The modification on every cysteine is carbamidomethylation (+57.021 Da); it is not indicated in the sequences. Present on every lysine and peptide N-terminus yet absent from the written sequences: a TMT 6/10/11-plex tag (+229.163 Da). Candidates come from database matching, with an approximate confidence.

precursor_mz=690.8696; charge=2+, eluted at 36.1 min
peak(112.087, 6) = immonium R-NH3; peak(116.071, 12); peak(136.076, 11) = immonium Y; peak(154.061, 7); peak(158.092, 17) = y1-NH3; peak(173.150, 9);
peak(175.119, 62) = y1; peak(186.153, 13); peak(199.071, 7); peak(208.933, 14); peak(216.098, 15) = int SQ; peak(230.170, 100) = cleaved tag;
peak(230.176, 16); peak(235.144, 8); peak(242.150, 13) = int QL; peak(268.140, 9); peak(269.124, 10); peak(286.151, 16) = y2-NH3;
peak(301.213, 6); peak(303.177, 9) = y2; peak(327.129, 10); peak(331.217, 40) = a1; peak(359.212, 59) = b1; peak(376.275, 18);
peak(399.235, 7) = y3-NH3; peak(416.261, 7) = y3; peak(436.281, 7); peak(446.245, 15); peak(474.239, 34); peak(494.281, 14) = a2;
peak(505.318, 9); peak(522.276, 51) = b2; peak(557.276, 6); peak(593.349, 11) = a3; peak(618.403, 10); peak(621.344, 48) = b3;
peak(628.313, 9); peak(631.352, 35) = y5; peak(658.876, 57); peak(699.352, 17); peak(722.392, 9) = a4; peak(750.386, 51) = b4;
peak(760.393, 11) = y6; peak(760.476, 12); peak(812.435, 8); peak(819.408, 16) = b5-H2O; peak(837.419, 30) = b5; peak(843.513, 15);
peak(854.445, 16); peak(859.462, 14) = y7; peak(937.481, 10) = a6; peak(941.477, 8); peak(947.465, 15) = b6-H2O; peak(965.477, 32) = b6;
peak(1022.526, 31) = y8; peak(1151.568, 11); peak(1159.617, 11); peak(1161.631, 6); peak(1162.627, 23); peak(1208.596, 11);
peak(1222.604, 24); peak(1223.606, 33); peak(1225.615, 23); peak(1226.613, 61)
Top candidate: EYVESQLQR
Est. probability: 0.99
PTMs: only the fixed ones; Elemental formula: C57[13C]4H98N15[15N]O20; Calculated monoisotopic mass: 1379.7248 Da; Mass error: -0.1 ppm; Backbone bonds with an ion: 8 of 8; Taxon: Homo sapiens

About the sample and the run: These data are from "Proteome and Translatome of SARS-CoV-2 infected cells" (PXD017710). The sample originates from Homo sapiens. Conditions of this sample: run type: fraction series; material: cells; fraction: 2. For digestion, trypsin was used. The mass spectrometer used was Q Exactive HF, with HCD as the fragmentation method.